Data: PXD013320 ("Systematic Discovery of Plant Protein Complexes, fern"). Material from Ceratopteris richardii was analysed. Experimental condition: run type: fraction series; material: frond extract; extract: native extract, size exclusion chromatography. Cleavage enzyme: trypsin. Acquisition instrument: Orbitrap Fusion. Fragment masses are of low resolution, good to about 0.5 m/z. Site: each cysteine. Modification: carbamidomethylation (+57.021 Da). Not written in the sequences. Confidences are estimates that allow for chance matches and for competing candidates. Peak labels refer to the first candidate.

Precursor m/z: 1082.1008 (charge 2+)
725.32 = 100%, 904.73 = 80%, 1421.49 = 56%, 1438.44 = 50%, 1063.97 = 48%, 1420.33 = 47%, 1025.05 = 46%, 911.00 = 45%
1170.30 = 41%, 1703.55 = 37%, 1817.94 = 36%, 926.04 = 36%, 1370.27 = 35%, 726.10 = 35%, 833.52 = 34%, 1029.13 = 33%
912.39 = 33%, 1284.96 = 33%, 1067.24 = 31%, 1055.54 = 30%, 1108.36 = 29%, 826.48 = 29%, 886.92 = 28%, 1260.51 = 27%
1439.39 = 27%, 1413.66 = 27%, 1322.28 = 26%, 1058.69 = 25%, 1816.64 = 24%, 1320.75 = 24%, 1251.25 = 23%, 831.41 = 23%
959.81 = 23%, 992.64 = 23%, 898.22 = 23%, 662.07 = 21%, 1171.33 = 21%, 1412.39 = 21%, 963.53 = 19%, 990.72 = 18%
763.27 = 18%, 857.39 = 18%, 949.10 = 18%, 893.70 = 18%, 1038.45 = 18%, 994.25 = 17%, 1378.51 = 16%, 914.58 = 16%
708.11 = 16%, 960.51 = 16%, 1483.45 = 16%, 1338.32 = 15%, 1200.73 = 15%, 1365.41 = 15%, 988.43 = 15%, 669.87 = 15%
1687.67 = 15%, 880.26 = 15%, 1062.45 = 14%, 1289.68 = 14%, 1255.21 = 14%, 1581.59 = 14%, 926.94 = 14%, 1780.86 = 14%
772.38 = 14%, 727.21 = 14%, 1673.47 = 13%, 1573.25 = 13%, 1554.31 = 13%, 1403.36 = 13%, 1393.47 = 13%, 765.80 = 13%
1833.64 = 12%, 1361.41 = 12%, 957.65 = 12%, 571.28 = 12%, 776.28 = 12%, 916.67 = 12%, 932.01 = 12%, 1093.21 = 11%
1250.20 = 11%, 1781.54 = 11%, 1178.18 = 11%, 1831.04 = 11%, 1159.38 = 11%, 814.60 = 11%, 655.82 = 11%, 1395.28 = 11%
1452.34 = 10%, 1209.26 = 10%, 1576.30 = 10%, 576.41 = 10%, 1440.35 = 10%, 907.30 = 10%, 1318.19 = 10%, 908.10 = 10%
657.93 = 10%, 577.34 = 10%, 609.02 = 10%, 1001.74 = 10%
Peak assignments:
725.32,y7+
1421.49,b14-NH3+
1438.44,b14+
1170.30,y11+
1703.55,b17+
1108.36,b11+
1439.39,b14+ isotope
1816.64,b18+
662.07,b7-H2O+
1171.33,y11+ isotope
1412.39,y13+
708.11,y7-NH3+
1483.45,y14+
880.26,b9+
1780.86,y17+
609.02,b6+
Candidates:
#1 TPIAILAAEIDQTTPPALAEK, confident
Monoisotopic mass: 2162.1835 Da; Explained intensity: 23%; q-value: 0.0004; Source protein: Dienelactone hydrolase domain-containing protein (KP509_04G083800, A0A8T2UZ14); Protein positions: 191-211; Observed mass: 2162.187 Da; Order not shown by the fragments: T1-A4, Q12-T14, P15-A17, A19-K21